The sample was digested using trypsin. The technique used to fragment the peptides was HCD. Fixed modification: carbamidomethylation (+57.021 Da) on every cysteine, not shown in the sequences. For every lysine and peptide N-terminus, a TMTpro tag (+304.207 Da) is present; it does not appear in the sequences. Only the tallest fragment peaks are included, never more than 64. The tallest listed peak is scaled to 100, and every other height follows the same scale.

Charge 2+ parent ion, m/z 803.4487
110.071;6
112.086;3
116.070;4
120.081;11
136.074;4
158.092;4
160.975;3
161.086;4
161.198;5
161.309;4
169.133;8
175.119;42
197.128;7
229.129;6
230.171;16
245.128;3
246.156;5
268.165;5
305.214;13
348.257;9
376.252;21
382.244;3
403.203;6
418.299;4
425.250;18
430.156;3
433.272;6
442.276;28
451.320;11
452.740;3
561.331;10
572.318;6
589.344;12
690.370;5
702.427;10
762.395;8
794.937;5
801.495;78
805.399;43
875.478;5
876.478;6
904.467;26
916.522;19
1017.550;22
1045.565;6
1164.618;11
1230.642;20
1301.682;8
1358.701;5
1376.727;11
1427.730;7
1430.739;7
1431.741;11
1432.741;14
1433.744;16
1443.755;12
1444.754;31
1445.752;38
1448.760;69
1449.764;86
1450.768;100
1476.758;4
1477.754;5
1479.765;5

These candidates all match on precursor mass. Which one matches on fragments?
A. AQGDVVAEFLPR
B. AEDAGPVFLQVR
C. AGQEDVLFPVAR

(C)

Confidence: firm
What each peak is:
801.50 → y7
805.40 → b5
175.12 → y1
442.28 → y4
904.47 → b6
1017.55 → b7
376.25 → b1
1230.64 → y11
916.52 → y8
425.25 → y4-17
305.21 → tag ion
589.34 → y5
1164.62 → b8
120.08 → imm F
702.43 → y6
561.33 → b3
348.26 → a1
169.13 → internal-PV-28
197.13 → internal-PV
433.27 → b2
1045.57 → y9
876.48 → a6
229.13 → y2-17
572.32 → y5-17
246.16 → y2
268.17 → internal-PVA
794.94 → prec-17^2
690.37 → b4
158.09 → y1-17
112.09 → imm R-17
245.13 → internal-FP
430.16 → internal-GQED